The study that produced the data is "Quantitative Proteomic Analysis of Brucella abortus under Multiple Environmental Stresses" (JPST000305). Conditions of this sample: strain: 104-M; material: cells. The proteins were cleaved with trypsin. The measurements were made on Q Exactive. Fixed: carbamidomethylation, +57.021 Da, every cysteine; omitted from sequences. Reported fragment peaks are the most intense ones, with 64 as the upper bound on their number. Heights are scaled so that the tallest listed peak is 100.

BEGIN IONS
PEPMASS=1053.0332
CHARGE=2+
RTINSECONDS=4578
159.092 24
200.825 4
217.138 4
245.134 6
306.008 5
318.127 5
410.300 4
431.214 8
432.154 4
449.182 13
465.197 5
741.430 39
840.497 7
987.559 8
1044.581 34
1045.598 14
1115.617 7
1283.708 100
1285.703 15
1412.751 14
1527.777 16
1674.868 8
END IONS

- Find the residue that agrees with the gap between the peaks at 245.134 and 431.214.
  Peak-to-peak difference 186.080; matches tryptophan (W), residue mass 186.079.

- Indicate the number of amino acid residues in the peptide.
  It contains 19 residues.

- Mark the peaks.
  y7 = 741.430; y8 = 840.497; y9 = 987.559; y10 = 1044.581; y11 = 1115.617; y13 = 1283.708; y14 = 1412.751; y15 = 1527.777; b2 = 245.134; b3 = 431.214; a2 = 217.138; internal-MW = 318.127; internal-WFD = 449.182; internal-MWF = 465.197; W immonium = 159.092

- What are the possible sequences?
  IMWFDEPAAGFVPVAGELR
Estimated probability: 0.99

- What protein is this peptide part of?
  NADH-quinone oxidoreductase subunit N (nuoN, Q57DT8), residues 428 to 446.